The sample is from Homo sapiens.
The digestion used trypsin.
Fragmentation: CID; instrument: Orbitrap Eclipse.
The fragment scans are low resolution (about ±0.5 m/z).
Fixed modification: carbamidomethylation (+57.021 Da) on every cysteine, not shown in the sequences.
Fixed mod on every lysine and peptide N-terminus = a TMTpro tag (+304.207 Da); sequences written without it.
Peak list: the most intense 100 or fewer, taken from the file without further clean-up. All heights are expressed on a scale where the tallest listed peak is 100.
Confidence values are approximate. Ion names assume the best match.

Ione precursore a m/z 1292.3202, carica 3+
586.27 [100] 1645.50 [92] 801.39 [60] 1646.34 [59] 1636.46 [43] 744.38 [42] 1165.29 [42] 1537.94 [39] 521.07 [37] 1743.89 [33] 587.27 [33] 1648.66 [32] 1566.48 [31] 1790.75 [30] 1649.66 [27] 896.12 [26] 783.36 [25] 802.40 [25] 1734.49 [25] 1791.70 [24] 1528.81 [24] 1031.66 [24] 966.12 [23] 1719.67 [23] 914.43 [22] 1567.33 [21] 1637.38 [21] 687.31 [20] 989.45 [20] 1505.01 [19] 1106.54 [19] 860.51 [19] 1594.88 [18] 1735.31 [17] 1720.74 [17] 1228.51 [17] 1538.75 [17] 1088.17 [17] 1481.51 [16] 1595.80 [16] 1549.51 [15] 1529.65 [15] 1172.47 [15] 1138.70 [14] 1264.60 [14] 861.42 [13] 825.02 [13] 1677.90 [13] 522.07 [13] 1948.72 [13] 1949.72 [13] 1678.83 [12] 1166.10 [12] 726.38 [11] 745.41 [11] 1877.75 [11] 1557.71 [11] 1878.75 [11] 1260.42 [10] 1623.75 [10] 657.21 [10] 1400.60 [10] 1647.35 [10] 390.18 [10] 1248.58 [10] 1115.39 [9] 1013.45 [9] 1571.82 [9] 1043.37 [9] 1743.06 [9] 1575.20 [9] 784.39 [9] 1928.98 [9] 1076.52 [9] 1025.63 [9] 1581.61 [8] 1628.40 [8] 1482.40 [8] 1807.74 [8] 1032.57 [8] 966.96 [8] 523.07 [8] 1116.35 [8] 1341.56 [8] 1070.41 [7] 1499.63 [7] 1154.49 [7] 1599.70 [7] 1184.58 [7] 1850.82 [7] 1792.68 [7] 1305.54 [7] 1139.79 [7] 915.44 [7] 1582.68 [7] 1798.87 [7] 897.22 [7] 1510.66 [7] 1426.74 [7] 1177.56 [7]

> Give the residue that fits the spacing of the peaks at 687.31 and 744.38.
The gap equals 57.07 and corresponds to glycine (G), which has a residue mass of 57.02.

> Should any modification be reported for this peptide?
No, none.

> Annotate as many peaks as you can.
586.27	y5
1645.50	b29²⁺
801.39	y8
744.38	y7
1165.29	b20-H2O²⁺
1537.94	b26²⁺
587.27	y5 isotope
1648.66	b12
1566.48	b27²⁺
1790.75	b14
1649.66	b12 isotope
783.36	y8-H2O
802.40	y8 isotope
1734.49	b31-H2O²⁺
1791.70	b14 isotope
1528.81	y14 or b26-H2O²⁺
1031.66	b17²⁺
1719.67	b13
914.43	y9
687.31	y6
989.45	b6
860.51	b13²⁺
1594.88	b28²⁺
1720.74	b13 isotope
1088.17	b18²⁺
1481.51	b25²⁺
1549.51	b11
1172.47	y11
1138.70	b19²⁺
745.41	y7 isotope
1877.75	b15
1878.75	b15 isotope
1400.60	y13
390.18	y3
1571.82	y31²⁺
1043.37	y10 or y20²⁺
784.39	y8-H2O isotope
1076.52	b7
1599.70	y15
1850.82	b33²⁺
1305.54	b9
915.44	y9 isotope
1510.66	y14-H2O
1177.56	b8

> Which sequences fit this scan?
1. NWQGAQSTQDEVAASAILTAQLDEELGGTPVQSR	very high